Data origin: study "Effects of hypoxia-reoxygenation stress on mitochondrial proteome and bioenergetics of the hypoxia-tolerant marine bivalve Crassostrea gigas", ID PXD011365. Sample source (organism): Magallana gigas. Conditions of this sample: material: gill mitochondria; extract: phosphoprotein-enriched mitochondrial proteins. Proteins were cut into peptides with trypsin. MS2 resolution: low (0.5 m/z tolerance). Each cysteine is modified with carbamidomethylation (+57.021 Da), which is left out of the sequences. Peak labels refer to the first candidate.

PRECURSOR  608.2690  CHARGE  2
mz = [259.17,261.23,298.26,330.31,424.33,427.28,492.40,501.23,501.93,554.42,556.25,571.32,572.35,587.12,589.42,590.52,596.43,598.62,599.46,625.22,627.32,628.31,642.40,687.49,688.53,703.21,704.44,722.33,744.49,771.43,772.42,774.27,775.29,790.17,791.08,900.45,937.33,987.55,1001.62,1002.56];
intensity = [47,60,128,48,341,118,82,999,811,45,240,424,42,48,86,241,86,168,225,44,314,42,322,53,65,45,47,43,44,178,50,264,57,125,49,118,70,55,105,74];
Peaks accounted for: 261.23 y2, 298.26 b2-H2O, 424.33 y3, 427.28 b3-H2O, 554.42 y4-NH3, 556.25 b4-H2O, 571.32 y4, 572.35 y4+i, 599.46 precursor-H2O²⁺, 627.32 b5-H2O, 642.40 y5, 771.43 y6, 772.42 y6+i, 900.45 y7, 937.33 b7-H2O
Peptide matches:
1. EWEEAFYNK 99%
Monoisotopic mass: 1214.5244 Da
Matched intensity: 42%
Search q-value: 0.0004
Measured neutral mass: 1214.523 Da